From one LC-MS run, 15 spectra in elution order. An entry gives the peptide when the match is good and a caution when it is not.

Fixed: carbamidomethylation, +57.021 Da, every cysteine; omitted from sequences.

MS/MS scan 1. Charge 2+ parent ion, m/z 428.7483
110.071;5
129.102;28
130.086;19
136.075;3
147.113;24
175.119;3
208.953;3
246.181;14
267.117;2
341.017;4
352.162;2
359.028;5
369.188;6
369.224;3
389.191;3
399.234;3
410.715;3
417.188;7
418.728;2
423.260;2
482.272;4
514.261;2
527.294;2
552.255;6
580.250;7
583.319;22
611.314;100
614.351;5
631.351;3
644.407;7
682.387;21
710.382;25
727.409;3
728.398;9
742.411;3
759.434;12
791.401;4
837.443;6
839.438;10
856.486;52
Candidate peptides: {"PDRLEVK": "tentative", "PDRIEVK": "tentative"}
Measured neutral mass: 855.482 Da
Labelled peaks (first sequence):
b5: 611.31
precursor: 856.49
y1-H2O: 129.10
b6: 710.38
y1: 147.11
a5: 583.32
a6: 682.39
y1-NH3: 130.09
y2: 246.18
y6: 759.43
y5: 644.41
b3: 369.19
b4: 482.27
y6-NH3: 742.41
internal RLE: 399.23
internal DRLE: 514.26
b3-NH3: 352.16

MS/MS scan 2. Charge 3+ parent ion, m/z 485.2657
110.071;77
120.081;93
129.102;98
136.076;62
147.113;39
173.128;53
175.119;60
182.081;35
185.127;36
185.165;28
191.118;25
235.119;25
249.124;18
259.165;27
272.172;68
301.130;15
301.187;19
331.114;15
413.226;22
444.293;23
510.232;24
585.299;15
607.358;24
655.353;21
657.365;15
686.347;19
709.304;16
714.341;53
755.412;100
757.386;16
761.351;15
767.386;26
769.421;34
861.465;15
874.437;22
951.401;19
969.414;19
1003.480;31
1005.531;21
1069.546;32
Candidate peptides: {"GTLLHNIEM[Oxidation]KPGK": "speculative"}
Measured neutral mass: 1452.775 Da
Labelled peaks:
y1-H2O: 129.10
Imm-H: 110.07
y1: 147.11
y9: 1069.55
y3: 301.19

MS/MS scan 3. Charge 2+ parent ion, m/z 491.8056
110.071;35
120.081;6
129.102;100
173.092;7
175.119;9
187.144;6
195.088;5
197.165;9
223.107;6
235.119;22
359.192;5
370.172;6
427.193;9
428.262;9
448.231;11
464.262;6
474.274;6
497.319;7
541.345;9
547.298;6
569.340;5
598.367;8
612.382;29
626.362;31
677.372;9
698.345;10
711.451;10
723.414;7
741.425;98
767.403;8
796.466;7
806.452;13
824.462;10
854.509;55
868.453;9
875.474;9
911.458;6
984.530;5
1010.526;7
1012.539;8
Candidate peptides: {"KIEAIVRPG": "firm"}
Mods: none
Backbone bonds with an ion: 6 of 8
Measured neutral mass: 981.597 Da
Labelled peaks:
y7: 741.43
y8: 854.51
y6: 612.38
y4: 428.26
y5: 541.35
y7-H2O: 723.41
y2: 173.09

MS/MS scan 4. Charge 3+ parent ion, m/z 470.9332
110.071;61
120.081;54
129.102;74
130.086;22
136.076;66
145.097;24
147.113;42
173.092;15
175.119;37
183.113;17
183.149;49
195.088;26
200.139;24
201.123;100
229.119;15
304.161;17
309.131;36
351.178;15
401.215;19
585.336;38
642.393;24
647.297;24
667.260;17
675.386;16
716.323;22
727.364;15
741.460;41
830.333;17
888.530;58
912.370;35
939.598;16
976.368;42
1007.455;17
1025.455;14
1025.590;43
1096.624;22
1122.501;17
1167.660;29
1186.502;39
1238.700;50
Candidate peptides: {"ATAAAHFVIKPER": "firm"}
Mods: none
Backbone bonds with an ion: 10 of 12
Measured neutral mass: 1409.778 Da
Labelled peaks:
Imm-H: 110.07
y7: 888.53
Imm-F: 120.08
y11: 1238.70
y8: 1025.59
y6: 741.46
y1: 175.12
y10: 1167.66
y5: 642.39
a2: 145.10
y9: 1096.62
y3: 401.22
y2: 304.16
b2: 173.09
internal AAAH: 351.18

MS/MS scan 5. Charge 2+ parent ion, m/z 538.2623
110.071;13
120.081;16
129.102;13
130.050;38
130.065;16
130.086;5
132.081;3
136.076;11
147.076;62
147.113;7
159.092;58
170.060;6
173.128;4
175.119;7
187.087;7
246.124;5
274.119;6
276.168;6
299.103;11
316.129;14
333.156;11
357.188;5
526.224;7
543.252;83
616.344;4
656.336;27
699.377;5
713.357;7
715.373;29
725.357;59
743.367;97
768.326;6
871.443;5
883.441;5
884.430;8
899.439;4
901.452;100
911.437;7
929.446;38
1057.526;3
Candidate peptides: none found
Measured neutral mass: 1074.510 Da

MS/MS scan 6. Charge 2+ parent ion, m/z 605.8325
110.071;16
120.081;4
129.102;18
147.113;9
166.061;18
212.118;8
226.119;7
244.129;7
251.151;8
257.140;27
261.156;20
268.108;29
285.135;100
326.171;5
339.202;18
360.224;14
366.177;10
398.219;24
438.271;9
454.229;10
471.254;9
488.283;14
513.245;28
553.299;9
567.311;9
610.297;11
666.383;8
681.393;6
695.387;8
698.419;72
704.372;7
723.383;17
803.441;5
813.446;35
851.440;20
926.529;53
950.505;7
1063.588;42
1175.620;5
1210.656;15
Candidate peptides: {"FHLDPIQVNK": "firm"}
Mods: none
Backbone bonds with an ion: 9 of 9
Measured neutral mass: 1209.650 Da
Labelled peaks:
b2: 285.14
y6: 698.42
y8: 926.53
y9: 1063.59
y7: 813.45
b4: 513.25
a2: 257.14
b3: 398.22
b7: 851.44
y2: 261.16
y1-H2O: 129.10
internal PIQ: 339.20
b6: 723.38
Imm-H: 110.07
precursor: 1210.66
y4: 488.28
y3: 360.22
b5: 610.30
internal HLD: 366.18
internal DPIQ: 454.23
y1: 147.11
y4-NH3: 471.25
internal PIQV: 438.27
a6: 695.39
internal HL: 251.15
b8: 950.51
y2-NH3: 244.13
y6-NH3: 681.39
internal LDP: 326.17
Imm-F: 120.08

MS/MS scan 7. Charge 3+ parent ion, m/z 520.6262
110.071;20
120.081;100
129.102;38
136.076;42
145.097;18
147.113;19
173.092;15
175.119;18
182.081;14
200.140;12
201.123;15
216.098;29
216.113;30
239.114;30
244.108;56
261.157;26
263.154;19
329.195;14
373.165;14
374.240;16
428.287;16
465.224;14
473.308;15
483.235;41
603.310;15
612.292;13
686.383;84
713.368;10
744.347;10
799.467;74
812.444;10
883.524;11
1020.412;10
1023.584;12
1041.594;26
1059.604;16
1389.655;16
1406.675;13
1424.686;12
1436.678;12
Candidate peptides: {"ATSQIGTLSDIVLNK": "good"}
Mods: none
Backbone bonds with an ion: 6 of 14
Measured neutral mass: 1558.857 Da
Labelled peaks:
y1-H2O: 129.10
y10-H2O: 1041.59
y2: 261.16
y1: 147.11
a2: 145.10
y10: 1059.60
y3: 374.24
y4: 473.31
b2: 173.09
y8-H2O: 883.52

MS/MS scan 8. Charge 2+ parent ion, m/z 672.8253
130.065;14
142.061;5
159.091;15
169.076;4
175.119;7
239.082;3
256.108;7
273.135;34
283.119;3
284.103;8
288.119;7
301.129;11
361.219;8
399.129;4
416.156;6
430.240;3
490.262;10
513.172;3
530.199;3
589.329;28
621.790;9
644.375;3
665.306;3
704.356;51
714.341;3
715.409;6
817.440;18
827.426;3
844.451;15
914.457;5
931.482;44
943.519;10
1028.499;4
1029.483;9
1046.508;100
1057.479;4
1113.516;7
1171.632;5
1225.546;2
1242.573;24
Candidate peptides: {"SFYSVADTEIGR": "speculative"}
Measured neutral mass: 1343.636 Da
Labelled peaks:
b10: 1113.52
y1: 175.12

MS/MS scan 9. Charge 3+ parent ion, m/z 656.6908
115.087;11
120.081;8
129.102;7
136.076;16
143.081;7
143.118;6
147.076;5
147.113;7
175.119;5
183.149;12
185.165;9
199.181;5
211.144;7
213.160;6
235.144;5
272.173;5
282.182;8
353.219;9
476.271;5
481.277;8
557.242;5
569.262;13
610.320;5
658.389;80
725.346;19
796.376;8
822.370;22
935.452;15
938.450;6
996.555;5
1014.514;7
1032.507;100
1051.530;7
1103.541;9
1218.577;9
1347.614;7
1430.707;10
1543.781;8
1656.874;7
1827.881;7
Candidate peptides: {"AVGGAVGHNPISILIPCHR": "tentative"}
Measured neutral mass: 1967.051 Da
Labelled peaks:
y4: 569.26
b17: 1656.87
a2: 143.12
y1: 175.12

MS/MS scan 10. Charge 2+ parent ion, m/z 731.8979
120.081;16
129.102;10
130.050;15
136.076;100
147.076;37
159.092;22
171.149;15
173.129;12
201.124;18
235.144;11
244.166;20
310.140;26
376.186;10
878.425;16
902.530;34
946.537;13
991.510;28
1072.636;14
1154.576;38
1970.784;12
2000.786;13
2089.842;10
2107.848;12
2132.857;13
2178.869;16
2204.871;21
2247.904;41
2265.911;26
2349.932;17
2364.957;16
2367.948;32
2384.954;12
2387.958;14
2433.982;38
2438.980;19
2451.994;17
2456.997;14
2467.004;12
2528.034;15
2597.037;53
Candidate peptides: {"GADFGIAQSGSLVLK": "tentative"}
Measured neutral mass: 1461.781 Da
Labelled peaks:
y9: 902.53
Imm-F: 120.08
y11: 1072.64
y1-H2O: 129.10

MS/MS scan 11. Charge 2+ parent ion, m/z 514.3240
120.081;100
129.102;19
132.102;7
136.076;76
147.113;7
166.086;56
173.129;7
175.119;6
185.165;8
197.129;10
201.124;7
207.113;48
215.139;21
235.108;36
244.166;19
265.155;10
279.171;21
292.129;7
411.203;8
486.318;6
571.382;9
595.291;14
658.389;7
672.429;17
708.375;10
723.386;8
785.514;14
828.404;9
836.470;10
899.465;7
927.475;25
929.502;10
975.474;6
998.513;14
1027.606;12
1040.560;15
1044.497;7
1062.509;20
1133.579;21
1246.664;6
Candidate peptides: {"EILTTLLPK": "good"}
Mods: none
Backbone bonds with an ion: 5 of 8
Measured neutral mass: 1026.633 Da
Labelled peaks:
a2: 215.14
y2: 244.17
y1-H2O: 129.10
y6: 672.43
y7: 785.51
y5: 571.38
y1: 147.11

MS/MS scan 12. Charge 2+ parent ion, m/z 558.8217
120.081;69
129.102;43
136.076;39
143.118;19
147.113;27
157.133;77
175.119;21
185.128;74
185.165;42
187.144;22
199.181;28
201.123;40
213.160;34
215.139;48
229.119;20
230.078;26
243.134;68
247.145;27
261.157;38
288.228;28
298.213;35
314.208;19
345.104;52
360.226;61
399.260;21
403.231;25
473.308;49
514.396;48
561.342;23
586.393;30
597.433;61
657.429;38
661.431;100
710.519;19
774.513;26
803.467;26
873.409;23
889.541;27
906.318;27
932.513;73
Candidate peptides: {"ALEEIVMALK": "fair"}
Measured neutral mass: 1115.629 Da
Labelled peaks:
a2: 157.13
b2: 185.13
y8: 932.51
y1-H2O: 129.10
y1: 147.11
y7: 803.47
y5: 561.34
y3-NH3: 314.21

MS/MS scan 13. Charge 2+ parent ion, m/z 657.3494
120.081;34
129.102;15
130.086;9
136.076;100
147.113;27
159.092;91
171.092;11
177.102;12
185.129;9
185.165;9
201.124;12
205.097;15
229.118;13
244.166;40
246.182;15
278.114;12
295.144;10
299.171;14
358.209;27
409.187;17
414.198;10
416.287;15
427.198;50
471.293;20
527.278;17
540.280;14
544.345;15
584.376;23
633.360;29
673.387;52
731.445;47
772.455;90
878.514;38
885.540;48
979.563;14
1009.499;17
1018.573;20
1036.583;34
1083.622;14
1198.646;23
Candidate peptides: {"GGYGTFFILNPK": "firm"}
Mods: none
Backbone bonds with an ion: 9 of 11
Measured neutral mass: 1312.684 Da
Labelled peaks:
Imm-Y: 136.08
y6: 731.45
y2: 244.17
y7: 878.51
y9: 1036.58
Imm-F: 120.08
y1: 147.11
y3: 358.21
y5: 584.38
y4: 471.29
y9-H2O: 1018.57
y1-H2O: 129.10
y8: 979.56
b3: 278.11
internal FF: 295.14
y1-NH3: 130.09

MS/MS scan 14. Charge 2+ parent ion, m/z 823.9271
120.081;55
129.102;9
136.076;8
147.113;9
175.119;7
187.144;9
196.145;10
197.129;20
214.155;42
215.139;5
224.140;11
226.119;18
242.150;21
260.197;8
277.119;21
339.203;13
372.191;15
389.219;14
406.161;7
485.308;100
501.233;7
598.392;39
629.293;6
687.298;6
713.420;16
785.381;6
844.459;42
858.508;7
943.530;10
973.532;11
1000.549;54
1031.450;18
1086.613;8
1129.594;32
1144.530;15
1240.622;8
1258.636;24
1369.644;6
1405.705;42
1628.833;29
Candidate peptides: {"QLFEEGVMDLPQIK": "firm"}
Mods: none
Backbone bonds with an ion: 11 of 13
Measured neutral mass: 1645.840 Da
Labelled peaks:
y4: 485.31
Imm-F: 120.08
y9: 1000.55
a2: 214.16
y7: 844.46
y12: 1405.71
y5: 598.39
y10: 1129.59
y11: 1258.64
internal FE: 277.12
b2: 242.15
internal PQ: 226.12
b9-H2O: 1031.45
y6: 713.42
b10-H2O: 1144.53
b3-NH3: 372.19
b3: 389.22
internal LPQ: 339.20
b2-H2O: 224.14
y8: 943.53
y1-H2O: 129.10
y1: 147.11
y2: 260.20
y11-H2O: 1240.62
internal FEE: 406.16
b4-NH3: 501.23
b7-H2O: 785.38
b6-NH3: 687.30
b5-H2O: 629.29
b12-H2O: 1369.64

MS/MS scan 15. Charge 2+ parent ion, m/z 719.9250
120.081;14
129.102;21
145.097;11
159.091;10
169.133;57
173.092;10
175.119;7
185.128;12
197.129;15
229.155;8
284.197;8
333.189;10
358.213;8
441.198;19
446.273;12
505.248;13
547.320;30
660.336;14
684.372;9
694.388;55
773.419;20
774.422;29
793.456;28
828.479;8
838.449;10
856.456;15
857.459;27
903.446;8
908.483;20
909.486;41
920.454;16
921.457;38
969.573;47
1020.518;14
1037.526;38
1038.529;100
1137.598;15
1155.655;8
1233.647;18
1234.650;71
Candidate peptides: {"AIVWPGLNGVTLAK": "fair"}
Measured neutral mass: 1437.835 Da
Labelled peaks:
y10: 969.57
y1-H2O: 129.10
b2: 185.13
Imm-W: 159.09
y11: 1155.66
b3: 284.20

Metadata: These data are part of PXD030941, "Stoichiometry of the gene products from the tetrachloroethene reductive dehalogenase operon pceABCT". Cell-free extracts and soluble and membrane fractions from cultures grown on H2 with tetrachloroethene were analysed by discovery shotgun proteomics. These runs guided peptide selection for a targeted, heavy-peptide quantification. Digestion protease: trypsin. The experiment used Orbitrap Exploris 480 as its mass spectrometer.